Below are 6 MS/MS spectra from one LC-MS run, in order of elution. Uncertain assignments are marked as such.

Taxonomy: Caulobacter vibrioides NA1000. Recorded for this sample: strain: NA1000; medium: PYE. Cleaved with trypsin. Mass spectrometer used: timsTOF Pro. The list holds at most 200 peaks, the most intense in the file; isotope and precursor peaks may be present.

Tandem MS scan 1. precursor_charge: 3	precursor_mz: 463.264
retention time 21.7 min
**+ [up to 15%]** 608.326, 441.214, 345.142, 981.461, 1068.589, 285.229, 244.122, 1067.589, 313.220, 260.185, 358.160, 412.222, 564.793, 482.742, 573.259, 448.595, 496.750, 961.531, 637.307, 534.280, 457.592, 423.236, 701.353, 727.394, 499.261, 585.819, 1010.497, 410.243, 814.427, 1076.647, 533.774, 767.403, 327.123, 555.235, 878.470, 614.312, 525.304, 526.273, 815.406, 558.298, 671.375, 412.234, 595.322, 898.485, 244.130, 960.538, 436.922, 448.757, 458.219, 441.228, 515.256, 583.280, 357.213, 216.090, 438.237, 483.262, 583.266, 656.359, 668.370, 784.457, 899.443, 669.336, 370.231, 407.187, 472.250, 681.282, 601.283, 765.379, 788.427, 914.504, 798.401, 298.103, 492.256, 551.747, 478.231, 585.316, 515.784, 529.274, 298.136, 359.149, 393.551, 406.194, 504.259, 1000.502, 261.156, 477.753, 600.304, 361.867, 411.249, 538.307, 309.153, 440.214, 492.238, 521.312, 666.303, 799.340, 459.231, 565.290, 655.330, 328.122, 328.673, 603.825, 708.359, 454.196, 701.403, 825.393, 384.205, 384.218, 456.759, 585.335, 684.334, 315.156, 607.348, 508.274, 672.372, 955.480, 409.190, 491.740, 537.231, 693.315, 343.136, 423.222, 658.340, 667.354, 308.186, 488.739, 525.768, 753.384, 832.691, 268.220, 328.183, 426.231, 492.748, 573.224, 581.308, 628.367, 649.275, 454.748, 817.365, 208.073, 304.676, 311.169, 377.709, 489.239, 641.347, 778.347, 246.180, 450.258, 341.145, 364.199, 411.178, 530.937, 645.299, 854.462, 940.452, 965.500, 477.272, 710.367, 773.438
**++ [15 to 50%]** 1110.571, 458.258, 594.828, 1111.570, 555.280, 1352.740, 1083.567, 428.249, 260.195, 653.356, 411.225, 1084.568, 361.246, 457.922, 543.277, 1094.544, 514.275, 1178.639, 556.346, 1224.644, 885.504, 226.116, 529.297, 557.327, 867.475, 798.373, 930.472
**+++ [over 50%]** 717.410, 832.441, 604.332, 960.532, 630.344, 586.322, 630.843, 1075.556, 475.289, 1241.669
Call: KALDKDLENTLK
Match confidence: 99%
Chemical formula: C60H106N16O21; Matched intensity: 45%; Organism: Caulobacter vibrioides; Measured neutral mass: 1386.770 Da
Identified fragments:
260.20: y(2) +LK
361.25: y(3) +T
475.29: y(4) +N
604.33: y(5) +E
717.41: y(6) +L
832.44: y(7) +D
960.54: y(8) +K
1075.56: y(9) +D
594.83: y(10)++ +L
630.34: y(11)++ +A
313.22: b(3) +KAL
428.25: b(4) +D
556.35: b(5) +K
671.38: b(6) +D
784.46: b(7) +L
514.28: b(9)++ +EN
564.79: b(10)++ +T
1241.67: b(11) +L
458.26: y(4)-NH3
586.32: y(5)-H2O
814.43: y(7)-H2O
815.41: y(7)-NH3
472.25: y(8)-NH3++
529.27: y(9)-H2O++
585.82: y(10)-H2O++
410.24: b(4)-H2O
411.23: b(4)-NH3
653.36: b(6)-H2O
384.22: b(7)-NH3++
1010.50: b(9)-NH3
1110.57: b(10)-H2O
1224.64: b(11)-NH3
285.23: a(3)
457.59: precursor-NH3+++
244.13: int. DK
345.14: int. ENT
357.21: int. LDK
358.16: int. DLE
565.29: b(10)++ isotope
630.84: y(11)++ isotope
672.37: b(6) isotope
1111.57: b(10)-H2O isotope

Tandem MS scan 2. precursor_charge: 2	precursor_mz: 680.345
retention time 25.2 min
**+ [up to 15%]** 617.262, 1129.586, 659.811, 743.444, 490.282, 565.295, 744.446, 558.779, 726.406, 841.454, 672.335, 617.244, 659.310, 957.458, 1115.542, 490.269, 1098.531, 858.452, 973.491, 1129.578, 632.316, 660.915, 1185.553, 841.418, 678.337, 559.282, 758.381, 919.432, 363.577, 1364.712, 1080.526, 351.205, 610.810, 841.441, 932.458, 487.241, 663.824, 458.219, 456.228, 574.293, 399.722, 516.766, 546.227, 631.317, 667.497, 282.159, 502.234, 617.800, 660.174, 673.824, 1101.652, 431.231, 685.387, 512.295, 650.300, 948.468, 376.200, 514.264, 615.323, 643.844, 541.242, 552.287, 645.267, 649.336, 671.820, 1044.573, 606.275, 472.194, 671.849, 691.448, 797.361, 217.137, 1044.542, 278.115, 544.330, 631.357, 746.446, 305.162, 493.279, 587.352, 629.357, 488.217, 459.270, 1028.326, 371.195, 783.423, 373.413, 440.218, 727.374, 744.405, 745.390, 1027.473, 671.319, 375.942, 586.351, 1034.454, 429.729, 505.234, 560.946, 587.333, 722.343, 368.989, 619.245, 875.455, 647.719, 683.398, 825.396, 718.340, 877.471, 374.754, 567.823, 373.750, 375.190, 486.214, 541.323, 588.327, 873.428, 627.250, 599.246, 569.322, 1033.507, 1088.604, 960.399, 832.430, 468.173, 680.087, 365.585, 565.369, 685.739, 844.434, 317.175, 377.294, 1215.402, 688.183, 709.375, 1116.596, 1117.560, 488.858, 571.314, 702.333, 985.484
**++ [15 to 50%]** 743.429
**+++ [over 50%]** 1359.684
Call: MLAADDPRPAFR
Match confidence: 60%
Measured neutral mass: 1358.675 Da
Identified fragments:
490.28: y(4)
743.43: y(6) +PR
858.45: y(7) +D
429.73: y(7)++
973.49: y(8) +D
487.24: y(8)++
1044.54: y(9) +A
1115.54: y(10) +A
502.23: b(5)
617.26: b(6) +D
1185.55: b(11)
305.16: y(2)-NH3
376.20: y(3)-NH3
629.36: y(5)-NH3
726.41: y(6)-NH3
841.44: y(7)-NH3
1098.53: y(10)-NH3
599.25: b(6)-H2O
217.14: a(2)
671.82: precursor-NH3++
1359.68: precursor
371.20: int. LAAD
569.32: int. PRPAF

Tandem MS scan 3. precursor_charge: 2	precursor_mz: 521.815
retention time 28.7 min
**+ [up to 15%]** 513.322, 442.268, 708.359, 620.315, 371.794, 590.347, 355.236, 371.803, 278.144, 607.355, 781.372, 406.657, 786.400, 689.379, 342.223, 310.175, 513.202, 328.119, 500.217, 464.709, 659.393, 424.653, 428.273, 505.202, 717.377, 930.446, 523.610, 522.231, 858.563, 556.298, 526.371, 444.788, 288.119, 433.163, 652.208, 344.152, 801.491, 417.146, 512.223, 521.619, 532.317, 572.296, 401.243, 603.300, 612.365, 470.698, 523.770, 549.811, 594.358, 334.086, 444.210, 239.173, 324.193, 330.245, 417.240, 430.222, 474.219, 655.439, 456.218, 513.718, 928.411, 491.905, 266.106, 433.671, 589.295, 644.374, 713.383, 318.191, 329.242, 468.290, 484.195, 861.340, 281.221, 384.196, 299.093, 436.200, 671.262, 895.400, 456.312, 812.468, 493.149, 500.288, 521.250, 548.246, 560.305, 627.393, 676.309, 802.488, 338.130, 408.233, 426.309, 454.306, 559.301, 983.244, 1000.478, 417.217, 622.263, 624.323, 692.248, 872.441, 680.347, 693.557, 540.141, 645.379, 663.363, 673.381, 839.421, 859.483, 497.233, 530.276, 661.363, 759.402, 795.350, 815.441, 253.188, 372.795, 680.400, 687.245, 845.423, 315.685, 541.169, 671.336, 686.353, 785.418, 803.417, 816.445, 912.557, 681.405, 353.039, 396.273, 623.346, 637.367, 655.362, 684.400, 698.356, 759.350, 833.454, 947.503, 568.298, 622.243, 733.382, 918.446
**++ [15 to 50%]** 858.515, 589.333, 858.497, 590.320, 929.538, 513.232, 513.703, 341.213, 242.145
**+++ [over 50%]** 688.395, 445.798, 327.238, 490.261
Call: LAGLVVTANGK
Match confidence: 99%
Chemical formula: C46H83N13O14; Matched intensity: 25%; Organism: Caulobacter vibrioides; Measured neutral mass: 1041.615 Da
Identified fragments:
490.26: y(5)
589.33: y(6) +V
688.40: y(7) +V
801.49: y(8) +L
401.24: y(8)++
858.50: y(9) +G
929.54: y(10) +A
242.15: b(3) +LAG
355.24: b(4) +L
454.31: b(5) +V
572.30: y(6)-NH3
327.24: a(4)
426.31: a(5)
802.49: y(8) isotope

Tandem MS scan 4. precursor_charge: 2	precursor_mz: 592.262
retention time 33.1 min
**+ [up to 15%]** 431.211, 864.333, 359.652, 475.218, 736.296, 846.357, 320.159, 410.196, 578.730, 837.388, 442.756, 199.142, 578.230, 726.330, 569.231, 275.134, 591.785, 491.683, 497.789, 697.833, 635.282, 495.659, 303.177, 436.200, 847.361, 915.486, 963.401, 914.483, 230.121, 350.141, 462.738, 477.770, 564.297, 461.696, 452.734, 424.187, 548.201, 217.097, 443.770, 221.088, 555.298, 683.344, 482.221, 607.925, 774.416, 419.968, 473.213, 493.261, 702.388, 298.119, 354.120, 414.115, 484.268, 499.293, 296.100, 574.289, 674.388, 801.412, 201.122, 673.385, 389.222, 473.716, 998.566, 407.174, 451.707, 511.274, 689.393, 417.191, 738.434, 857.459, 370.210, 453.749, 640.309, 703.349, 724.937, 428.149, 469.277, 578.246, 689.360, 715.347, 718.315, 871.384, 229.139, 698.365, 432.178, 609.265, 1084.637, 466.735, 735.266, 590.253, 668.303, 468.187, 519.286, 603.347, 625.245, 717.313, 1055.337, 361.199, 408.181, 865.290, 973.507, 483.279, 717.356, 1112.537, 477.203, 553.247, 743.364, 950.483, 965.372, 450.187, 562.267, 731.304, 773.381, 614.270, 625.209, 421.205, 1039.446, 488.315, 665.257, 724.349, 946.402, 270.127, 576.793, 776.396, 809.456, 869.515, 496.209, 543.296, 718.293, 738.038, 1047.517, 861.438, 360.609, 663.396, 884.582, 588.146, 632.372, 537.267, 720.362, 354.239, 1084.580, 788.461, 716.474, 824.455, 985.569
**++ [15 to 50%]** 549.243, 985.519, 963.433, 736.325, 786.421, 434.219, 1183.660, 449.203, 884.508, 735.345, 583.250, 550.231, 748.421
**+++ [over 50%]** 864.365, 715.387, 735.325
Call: GYVEWDMAGR
Match confidence: 99%
Chemical formula: C52H74N14O16S; Matched intensity: 33%; Organism: Caulobacter vibrioides; Measured neutral mass: 1182.509 Da
Identified fragments:
303.18: y(3) +AGR
434.22: y(4) +M
549.24: y(5) +D
735.33: y(6) +W
864.37: y(7) +E
963.43: y(8) +V
482.22: y(8)++
221.09: b(2) +GY
320.16: b(3) +V
449.20: b(4) +E
635.28: b(5) +W
417.19: y(4)-NH3
717.31: y(6)-H2O
718.29: y(6)-NH3
359.65: y(6)-NH3++
846.36: y(7)-H2O
946.40: y(8)-NH3
473.21: y(8)-H2O++
421.21: a(4)
583.25: precursor-H2O++
473.72: y(8)-H2O++ isotope
736.33: y(6) isotope
847.36: y(7)-H2O isotope
Probable second peptide in the scan: VVAGAAPGSLWR [z=2] - b(2) 199.14, y(2) 361.20, b(6) 469.28, y(6) 715.39, y(7) 786.42, y(8) 857.46, y(9) 914.48, y(10) 985.52

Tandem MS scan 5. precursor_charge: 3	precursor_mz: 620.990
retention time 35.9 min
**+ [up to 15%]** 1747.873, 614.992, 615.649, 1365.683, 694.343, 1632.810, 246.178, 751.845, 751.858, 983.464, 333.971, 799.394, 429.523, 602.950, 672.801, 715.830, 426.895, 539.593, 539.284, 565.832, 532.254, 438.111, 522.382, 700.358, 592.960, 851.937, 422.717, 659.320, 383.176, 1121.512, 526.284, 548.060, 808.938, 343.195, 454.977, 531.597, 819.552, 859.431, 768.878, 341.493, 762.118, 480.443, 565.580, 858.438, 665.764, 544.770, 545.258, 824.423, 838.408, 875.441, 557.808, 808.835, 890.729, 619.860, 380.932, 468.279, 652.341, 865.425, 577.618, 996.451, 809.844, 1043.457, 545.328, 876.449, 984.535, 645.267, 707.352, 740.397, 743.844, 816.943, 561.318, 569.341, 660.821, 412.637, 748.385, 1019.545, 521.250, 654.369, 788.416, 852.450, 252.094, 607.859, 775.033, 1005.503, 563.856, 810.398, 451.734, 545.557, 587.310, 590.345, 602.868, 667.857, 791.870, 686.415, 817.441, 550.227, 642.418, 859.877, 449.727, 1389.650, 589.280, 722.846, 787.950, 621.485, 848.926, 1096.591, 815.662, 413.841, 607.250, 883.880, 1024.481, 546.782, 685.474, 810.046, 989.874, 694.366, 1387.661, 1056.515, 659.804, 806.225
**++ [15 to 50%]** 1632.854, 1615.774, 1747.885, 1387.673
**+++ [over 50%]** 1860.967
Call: IDGPLHDRPEWLADVK
Match confidence: 90%
Chemical formula: C84H129N23O25; Matched intensity: 46%; Organism: Caulobacter vibrioides; Measured neutral mass: 1859.948 Da
Identified fragments:
246.18: y(2) +VK
545.33: y(5) +LAD
1365.68: y(11)
788.42: y(13)++ +PL
1632.85: y(14) +G
816.94: y(14)++
1747.87: y(15) +D
1615.77: b(14)
343.20: y(3)-H2O
1096.59: y(9)-NH3
865.43: y(15)-H2O++
799.39: b(14)-H2O++
848.93: b(15)-H2O++
614.99: precursor-H2O+++
1860.97: precursor
817.44: y(14)++ isotope

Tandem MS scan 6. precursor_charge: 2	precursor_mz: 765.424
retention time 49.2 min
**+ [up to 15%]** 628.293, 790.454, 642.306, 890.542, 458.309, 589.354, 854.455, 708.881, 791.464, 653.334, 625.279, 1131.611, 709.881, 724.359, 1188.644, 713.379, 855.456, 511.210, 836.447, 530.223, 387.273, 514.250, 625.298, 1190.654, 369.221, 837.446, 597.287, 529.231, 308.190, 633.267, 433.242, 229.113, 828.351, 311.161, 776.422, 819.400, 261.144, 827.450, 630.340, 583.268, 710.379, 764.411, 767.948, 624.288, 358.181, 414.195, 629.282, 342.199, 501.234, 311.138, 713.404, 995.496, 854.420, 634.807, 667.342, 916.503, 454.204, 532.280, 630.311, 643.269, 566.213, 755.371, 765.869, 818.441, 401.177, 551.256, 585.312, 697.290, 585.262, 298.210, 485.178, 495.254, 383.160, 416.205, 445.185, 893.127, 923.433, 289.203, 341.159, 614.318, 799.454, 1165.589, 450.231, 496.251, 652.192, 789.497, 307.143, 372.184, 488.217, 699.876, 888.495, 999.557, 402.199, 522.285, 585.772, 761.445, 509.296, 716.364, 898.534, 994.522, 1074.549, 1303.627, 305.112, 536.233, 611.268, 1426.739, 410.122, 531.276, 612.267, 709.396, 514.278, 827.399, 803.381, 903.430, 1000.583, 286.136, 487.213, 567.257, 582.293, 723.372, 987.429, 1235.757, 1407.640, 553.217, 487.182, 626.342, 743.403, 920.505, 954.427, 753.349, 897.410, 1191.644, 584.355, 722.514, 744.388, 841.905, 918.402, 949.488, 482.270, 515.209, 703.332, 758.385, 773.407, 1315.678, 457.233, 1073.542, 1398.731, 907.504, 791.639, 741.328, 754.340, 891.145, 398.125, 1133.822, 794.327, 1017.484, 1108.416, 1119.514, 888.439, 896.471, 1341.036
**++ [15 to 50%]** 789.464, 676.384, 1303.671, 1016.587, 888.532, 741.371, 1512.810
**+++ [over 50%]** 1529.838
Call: LLDGDQVISMAVLR
Match confidence: 99%
Chemical formula: C66H116N18O21S; Matched intensity: 52%; Organism: Caulobacter vibrioides; Measured neutral mass: 1528.833 Da
Identified fragments:
387.27: y(3) +VLR
458.31: y(4) +A
589.35: y(5) +M
676.38: y(6) +S
789.46: y(7) +I
888.53: y(8) +V
1016.59: y(9) +Q
1131.61: y(10) +D
1188.64: y(11) +G
1303.67: y(12) +D
708.88: y(13)++ +L
342.20: b(3) +LLD
514.25: b(5) +GD
642.31: b(6) +Q
741.37: b(7) +V
854.46: b(8) +I
999.56: y(9)-NH3
1398.73: y(13)-H2O
699.88: y(13)-H2O++
624.29: b(6)-H2O
625.28: b(6)-NH3
723.37: b(7)-H2O
724.36: b(7)-NH3
836.45: b(8)-H2O
614.32: a(6)
713.38: a(7)
1529.84: precursor
837.45: b(8)-H2O isotope
855.46: b(8) isotope